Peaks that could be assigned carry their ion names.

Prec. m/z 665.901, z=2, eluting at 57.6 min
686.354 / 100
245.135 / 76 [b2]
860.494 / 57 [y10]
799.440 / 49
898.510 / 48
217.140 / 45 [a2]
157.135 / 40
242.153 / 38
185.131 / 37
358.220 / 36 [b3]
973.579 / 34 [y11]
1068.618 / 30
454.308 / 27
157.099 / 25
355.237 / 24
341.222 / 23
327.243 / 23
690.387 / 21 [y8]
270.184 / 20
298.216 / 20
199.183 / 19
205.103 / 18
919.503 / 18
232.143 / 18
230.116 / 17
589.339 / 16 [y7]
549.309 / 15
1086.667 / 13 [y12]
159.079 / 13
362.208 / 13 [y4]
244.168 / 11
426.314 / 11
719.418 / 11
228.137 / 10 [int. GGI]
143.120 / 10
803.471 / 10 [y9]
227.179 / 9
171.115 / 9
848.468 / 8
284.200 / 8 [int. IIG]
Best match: MLIIGLTGGIGTGK
ID confidence: firm, 99%
Mods: none; Calculated mass: 1329.7690 Da; Explained intensity: 33%; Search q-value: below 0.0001; Measured neutral mass: 1329.787 Da; Order not shown by the fragments: M1-L2, G8-I10, G11-K14

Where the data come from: The sample: material: bacterial cells; medium: meat simulation medium; time: exponential growth phase. Digestion enzyme: trypsin. The instrument in this experiment was Q Exactive HF-X; ions were fragmented by HCD.